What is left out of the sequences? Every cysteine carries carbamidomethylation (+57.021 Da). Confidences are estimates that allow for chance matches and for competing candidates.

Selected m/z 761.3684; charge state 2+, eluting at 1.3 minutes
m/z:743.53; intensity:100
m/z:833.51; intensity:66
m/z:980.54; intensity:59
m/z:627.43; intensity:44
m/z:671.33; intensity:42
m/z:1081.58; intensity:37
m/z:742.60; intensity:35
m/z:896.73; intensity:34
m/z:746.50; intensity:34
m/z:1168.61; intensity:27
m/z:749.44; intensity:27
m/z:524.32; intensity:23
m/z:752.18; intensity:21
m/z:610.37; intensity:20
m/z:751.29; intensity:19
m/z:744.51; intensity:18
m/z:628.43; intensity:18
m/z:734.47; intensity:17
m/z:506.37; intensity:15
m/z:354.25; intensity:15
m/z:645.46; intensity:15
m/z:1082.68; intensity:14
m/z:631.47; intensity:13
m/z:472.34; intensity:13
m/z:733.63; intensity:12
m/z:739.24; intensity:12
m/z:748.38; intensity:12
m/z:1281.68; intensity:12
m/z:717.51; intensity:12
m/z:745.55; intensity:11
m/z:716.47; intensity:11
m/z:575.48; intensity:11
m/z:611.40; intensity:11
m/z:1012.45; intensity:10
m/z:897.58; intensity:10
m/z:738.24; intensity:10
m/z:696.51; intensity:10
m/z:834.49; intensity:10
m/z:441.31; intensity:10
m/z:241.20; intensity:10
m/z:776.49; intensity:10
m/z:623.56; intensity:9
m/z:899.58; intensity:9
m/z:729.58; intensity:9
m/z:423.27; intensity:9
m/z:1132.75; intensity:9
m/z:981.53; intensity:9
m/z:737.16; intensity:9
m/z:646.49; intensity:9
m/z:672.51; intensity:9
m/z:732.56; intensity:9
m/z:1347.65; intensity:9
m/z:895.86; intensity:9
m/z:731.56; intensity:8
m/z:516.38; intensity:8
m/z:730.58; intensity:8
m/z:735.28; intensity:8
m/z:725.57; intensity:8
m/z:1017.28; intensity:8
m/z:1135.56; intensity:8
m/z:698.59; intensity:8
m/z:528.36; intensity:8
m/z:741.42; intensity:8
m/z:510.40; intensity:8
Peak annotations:
516.38 y4
631.47 y5 +D
746.50 y6 +D
833.51 y7 +S
980.54 y8 +F
1081.58 y9 +T
1168.61 y10 +S
1281.68 y11 +L
241.20 b2 +(+26)-VD
354.25 b3 +L
441.31 b4 +S
776.49 b7 +TFS
1135.56 b10 +DDE
1347.65 b12 +VL
423.27 b4-H2O
524.32 b5-H2O
671.33 b6-H2O
672.51 b6-H2O iso1
834.49 y7 iso1
981.53 y8 iso1
1082.68 y9 iso1
Match: (+26)-VDLSTFSDDEVLR
Match confidence: 85%
Monoisotopic mass: 1520.7359 Da; Error: -8.9 ppm; Intensity explained: 39%; Backbone bonds with an ion: 10 of 12; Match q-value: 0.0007; Neutral mass: 1520.722 Da

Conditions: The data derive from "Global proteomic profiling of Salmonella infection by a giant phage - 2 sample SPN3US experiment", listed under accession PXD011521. Digestion: trypsin. MS/MS acquired on LTQ Orbitrap Velos. The fragment scans are low resolution (about ±0.5 m/z).